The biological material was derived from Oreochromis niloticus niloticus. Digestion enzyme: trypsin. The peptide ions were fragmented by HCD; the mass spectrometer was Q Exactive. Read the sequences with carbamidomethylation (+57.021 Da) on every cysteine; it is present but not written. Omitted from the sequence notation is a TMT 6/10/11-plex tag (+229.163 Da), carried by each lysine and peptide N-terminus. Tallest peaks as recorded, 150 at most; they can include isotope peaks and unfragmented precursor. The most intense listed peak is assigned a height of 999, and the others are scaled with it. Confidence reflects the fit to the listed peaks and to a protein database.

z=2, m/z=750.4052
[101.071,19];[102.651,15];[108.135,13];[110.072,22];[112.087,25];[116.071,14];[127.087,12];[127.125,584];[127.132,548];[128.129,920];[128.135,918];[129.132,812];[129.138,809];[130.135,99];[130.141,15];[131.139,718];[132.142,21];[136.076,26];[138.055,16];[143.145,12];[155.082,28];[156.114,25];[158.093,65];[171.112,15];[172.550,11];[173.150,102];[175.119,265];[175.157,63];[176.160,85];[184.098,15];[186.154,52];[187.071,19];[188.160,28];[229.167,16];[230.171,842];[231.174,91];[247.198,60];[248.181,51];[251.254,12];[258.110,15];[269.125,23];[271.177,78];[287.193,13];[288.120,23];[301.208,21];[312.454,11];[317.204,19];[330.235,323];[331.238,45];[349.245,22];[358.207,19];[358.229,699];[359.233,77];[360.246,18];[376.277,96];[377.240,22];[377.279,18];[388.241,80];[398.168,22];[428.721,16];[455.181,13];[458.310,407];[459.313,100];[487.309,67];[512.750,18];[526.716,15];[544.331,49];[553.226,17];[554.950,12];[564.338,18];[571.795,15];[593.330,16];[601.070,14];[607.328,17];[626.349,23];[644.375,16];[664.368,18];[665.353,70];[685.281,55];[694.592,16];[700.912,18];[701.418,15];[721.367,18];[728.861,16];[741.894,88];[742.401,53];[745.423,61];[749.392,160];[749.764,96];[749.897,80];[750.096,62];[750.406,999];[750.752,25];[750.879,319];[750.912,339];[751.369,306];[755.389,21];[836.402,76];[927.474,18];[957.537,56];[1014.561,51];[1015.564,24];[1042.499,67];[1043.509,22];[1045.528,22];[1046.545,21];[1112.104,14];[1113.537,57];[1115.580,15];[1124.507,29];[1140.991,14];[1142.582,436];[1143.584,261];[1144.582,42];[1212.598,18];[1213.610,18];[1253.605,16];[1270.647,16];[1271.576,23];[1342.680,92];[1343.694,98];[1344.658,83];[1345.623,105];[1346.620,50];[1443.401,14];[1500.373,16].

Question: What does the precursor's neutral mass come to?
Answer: Neutral mass: 1498.796 Da; formula: (m/z − 1.00728) × 2.

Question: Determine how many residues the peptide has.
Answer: Length: 12 residues.

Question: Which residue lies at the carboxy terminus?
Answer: Arginine, i.e. R.

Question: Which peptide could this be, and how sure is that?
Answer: QPGNETADAVLR, 0.99

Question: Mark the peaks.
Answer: 175.119 y1, 458.310 y4, 644.375 y6, 745.423 y7, 1045.528 y10, 1142.582 y11, 571.795 y11++, 358.229 b1, 626.349 b4, 755.389 b5, 927.474 b7, 1042.499 b8, 1113.537 b9, 1212.598 b10, 158.093 y1-NH3, 271.177 y2-NH3, 330.235 a1, 741.894 p-NH3++, 750.406 p++, 127.087 internal PG-CO, 155.082 internal PG, 171.112 internal AV, 187.071 internal AD, 258.110 internal ADA, 269.125 internal PGN, 288.120 internal TAD, 398.168 internal PGNE, 101.071 immonium Q, 112.087 immonium R-NH3, 230.171 whole tag, 127.125 reporter, 127.132 reporter, 128.129 reporter, 128.135 reporter, 129.132 reporter, 129.138 reporter, 130.135 reporter, 130.141 reporter, 131.139 reporter, 132.142 reporter isotope, 231.174 whole tag isotope, 331.238 a1 isotope, 359.233 b1 isotope, 459.313 y4 isotope, 742.401 p-NH3++ isotope, 750.912 p++ isotope, 1043.509 b8 isotope, 1143.584 y11 isotope, 1144.582 y11 2nd isotope, 1213.610 b10 isotope
Looks chimeric with: FTENDCEK (2+, m/z 750.88): 376.277 y1, 607.328 b3, 665.353 y3, 836.402 b5, 1124.507 y7